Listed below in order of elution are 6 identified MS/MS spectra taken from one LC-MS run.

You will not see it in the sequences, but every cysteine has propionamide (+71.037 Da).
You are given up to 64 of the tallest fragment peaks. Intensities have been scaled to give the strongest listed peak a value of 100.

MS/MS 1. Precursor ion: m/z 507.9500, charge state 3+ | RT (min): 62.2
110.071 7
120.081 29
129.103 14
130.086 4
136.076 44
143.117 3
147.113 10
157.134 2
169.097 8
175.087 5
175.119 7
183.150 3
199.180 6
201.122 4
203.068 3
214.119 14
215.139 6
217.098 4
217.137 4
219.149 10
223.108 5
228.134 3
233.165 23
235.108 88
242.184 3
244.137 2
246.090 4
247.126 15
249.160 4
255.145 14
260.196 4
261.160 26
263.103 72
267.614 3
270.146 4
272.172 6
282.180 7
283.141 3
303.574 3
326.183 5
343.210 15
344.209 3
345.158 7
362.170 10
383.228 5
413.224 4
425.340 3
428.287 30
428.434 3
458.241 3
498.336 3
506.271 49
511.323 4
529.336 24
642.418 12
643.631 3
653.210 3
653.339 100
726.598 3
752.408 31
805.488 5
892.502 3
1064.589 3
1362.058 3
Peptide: VNMITASYITPALK 99%
Precursor mass error: +0.6 ppm; Bonds covered: 10 of 13; Taxon: Bos taurus; Order not fixed by the main ion series: V1-N2, T5-A6, P11-A12
Peak labels: imm. Y at 136.076, y4 at 428.287, y5 at 529.336, y1-H2O at 129.103, b2 at 214.119, y6 at 642.418, y1 at 147.113, b3 at 345.158, PAL internal at 282.180, ITPA internal at 383.228, y7 at 805.488, y5-H2O at 511.323, y2 at 260.196, TPA internal at 270.146, y1-NH3 at 130.086, y8 at 892.502, b4 at 458.241, y10 at 1064.589, y2-H2O at 242.184

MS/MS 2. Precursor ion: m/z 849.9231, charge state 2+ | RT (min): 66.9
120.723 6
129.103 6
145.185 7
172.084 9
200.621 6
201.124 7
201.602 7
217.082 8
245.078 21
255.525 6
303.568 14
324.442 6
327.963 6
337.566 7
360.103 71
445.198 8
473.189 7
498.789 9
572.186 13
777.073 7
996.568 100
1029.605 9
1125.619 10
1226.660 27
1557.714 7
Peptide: DEDITEPPSILAAAEK 90%
Precursor mass error: -2.5 ppm; Bonds covered: 5 of 15; Taxon: Bos taurus; Order not fixed by the main ion series: D1-E2, P7-K16
Peak labels: y10 at 996.568, b3 at 360.103, y12 at 1226.660, b2 at 245.078, y11 at 1125.619, y10++ at 498.789, a2 at 217.082, SI internal at 201.124, b4 at 473.189, y1-H2O at 129.103

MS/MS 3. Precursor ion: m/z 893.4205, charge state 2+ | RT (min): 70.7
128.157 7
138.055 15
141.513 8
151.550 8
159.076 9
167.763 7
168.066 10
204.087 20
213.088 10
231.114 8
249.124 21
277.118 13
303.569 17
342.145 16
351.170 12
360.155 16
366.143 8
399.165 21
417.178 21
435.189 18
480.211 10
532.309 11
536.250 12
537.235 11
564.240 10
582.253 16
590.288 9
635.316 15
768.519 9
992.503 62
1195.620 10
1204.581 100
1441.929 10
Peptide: EFTGFPDPYAELNTGK 90%
Precursor mass error: +0.4 ppm; Bonds covered: 5 of 15; Taxon: Bos taurus; Order not fixed by the main ion series: E1-F2, T3-G4, P6-D7, P8-E11, L12-K16
Peak labels: y11 at 1204.581, y9 at 992.503, b4-H2O at 417.178, a2 at 249.124, b4 at 435.189, b3-H2O at 360.155, b5 at 582.253, b2 at 277.118, y5 at 532.309, b5-H2O at 564.240, PD internal at 213.088, TG internal at 159.076

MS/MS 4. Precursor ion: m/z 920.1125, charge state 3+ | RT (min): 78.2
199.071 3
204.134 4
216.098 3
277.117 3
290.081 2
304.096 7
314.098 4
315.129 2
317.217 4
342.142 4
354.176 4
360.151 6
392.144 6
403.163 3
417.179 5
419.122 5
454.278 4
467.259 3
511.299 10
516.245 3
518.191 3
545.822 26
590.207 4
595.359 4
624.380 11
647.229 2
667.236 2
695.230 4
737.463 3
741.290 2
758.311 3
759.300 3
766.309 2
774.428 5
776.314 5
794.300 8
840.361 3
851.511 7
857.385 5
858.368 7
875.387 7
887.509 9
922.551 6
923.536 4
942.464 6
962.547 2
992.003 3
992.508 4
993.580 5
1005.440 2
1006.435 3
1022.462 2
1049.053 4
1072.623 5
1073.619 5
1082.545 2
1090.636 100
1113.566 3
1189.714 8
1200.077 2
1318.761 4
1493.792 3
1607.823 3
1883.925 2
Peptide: GSNTCELVFEDCEVPAANILGHLGK 99%
Precursor mass error: +2.0 ppm; Bonds covered: 17 of 24; Taxon: Bos taurus; Order not fixed by the main ion series: G1-T4, C5-L7, D11-C12, G24-K25
Peak labels: y11 at 1090.636, y11++ at 545.822, y6 at 624.380, y5 at 511.299, y12 at 1189.714, b8-NH3 at 858.368, CE internal at 304.096, y8 at 851.511, b8 at 875.387, b4 at 360.151, FED internal at 392.144, y9 at 922.551, y17++ at 942.464, b7 at 776.314, CEL internal at 417.179, y10 at 993.580, EDC internal at 419.122, b8-H2O at 857.385, y11-NH3 at 1073.619, y13 at 1318.761, y12++ at 595.359, y2 at 204.134, b4-H2O at 342.142, y18++ 13C at 992.508, y4 at 454.278, PAAN internal at 354.176, y3 at 317.217, y7 at 737.463, CEV internal at 403.163, b7-H2O at 758.311, b7-NH3 at 759.300, y15 at 1607.823, NT internal at 216.098, y18++ at 992.003, DCEV internal at 518.191, PAANI internal at 467.259, CELV internal at 516.245, b9-NH3 13C at 1006.435, FE internal at 277.117, y21++ at 1200.077, y17 at 1883.925, b9-NH3 at 1005.440, DC internal at 290.081, b9 at 1022.462

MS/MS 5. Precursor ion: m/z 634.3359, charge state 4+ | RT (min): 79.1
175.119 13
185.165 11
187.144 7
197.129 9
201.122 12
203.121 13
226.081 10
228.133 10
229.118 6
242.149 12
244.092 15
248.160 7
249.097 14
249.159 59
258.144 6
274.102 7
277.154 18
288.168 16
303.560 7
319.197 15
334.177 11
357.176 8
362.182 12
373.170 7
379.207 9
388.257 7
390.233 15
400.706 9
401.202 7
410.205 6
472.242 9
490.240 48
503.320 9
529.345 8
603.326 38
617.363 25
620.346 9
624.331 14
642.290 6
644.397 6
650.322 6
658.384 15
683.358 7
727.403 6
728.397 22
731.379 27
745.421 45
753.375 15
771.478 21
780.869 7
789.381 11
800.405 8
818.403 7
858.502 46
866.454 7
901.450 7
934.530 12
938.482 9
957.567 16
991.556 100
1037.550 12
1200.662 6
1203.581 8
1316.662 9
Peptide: [Gln->pyro-Glu]-QHLQIQSTQSSLNEVIQNLAATK 99%
Precursor mass error: +0.3 ppm; Bonds covered: 15 of 22; Order not fixed by the main ion series: Q1-H2, T8-L12, N13-E14, T22-K23
Peak labels: b4 at 490.240, y8 at 858.502, y7 at 745.421, b5 at 603.326, b6 at 731.379, y6 at 617.363, y7-NH3 at 728.397, y9 at 957.567, y3 at 319.197, y4 at 390.233, NE internal at 244.092, b2 at 249.097, SL internal at 201.122, LQ internal at 242.149, b3 at 362.182, b14++ at 789.381, LN internal at 228.133, NE-H2O internal at 226.081, y5 at 503.320, b7-H2O++ at 400.706, b12-H2O at 1316.662, HLQ internal at 379.207, b7-H2O at 800.405, LNE internal at 357.176, b11-H2O at 1203.581, y2 at 248.160, b7 at 818.403, b8-H2O at 901.450, b14-NH3++ at 780.869, b7-NH3++ at 401.202, y11 at 1200.662, EV internal at 229.118, y7-H2O at 727.403
Looks chimeric with: YLGYLEQLLR, charge 2, m/z 634.35; its peaks: y1 at 175.119, b2 at 277.154, b3 at 334.177, y4 at 529.345, y5 at 658.384, y7 at 934.530, y8 at 991.556

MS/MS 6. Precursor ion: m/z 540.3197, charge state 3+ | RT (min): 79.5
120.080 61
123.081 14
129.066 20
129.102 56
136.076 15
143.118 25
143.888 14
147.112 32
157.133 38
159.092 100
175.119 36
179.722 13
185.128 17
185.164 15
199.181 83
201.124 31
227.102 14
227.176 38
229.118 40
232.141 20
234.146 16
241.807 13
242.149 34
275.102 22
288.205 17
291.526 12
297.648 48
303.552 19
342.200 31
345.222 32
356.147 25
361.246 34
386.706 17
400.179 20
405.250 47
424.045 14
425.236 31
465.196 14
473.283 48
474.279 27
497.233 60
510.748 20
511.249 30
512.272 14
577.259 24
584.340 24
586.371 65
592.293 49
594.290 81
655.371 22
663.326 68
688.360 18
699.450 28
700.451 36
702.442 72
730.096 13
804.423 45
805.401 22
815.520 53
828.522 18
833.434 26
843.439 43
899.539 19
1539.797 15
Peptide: SPTNPPPIIDLITIK 99%
Precursor mass error: +1.9 ppm; Bonds covered: 7 of 14; Taxon: Bos taurus; Order not fixed by the main ion series: S1-N4, P7-I8, D10-I12, T13-I14
Peak labels: b6 at 594.290, y6 at 702.442, b5 at 497.233, y1-H2O at 129.102, y7 at 815.520, PPPI internal at 405.250, b8 at 804.423, y3 at 361.246, y1 at 147.112, b6-NH3 at 577.259, b4 at 400.179
Looks chimeric with: LLDFTQAQILQGLR, charge 3, m/z 539.31; its peaks: y1 at 175.119, b2 at 227.176, y2 at 288.205, b3 at 342.200, y3 at 345.222, y4 at 473.283, y6 at 699.450

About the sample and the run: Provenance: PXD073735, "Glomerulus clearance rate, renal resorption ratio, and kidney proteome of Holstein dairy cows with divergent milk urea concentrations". Organism(s): Bos taurus. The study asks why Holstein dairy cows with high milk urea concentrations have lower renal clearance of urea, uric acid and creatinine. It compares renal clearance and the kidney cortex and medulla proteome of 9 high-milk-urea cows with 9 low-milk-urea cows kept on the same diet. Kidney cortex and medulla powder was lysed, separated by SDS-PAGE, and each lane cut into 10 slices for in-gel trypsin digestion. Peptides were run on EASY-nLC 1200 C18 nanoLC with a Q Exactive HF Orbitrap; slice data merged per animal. The sample: strain: German Holstein; material: kidney cortex and medulla; medium: total mixed ration, 15% crude protein. Protease: trypsin. What were the spectra measured on? Q Exactive HF.